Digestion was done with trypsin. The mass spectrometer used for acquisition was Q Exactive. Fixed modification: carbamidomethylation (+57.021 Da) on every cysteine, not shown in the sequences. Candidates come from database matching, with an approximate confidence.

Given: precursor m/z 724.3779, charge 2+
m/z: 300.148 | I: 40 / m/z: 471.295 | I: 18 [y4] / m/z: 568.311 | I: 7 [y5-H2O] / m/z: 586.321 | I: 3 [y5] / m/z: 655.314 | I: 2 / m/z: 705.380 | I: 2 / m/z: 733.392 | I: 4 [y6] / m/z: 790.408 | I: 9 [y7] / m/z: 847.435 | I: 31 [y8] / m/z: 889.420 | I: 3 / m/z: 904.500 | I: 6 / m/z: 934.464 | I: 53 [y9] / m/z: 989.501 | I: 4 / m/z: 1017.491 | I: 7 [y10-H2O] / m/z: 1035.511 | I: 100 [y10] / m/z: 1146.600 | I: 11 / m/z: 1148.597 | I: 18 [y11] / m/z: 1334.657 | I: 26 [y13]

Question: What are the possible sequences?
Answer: IGEITSGGFS(+27.99)PNLK (90%)

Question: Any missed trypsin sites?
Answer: None were missed.

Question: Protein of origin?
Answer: Aminomethyltransferase, mitochondrial (GDCST, O65396), residues 349 to 362 (not unique: other genes encoding it, 1).

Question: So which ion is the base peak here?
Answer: Peak m/z 1035.511 -> y10: the last 10 residues (TSGGFSPNLK), charge 1+.

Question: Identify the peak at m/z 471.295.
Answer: Peak m/z 471.295 -> y4: the last 4 residues (PNLK), charge 1+.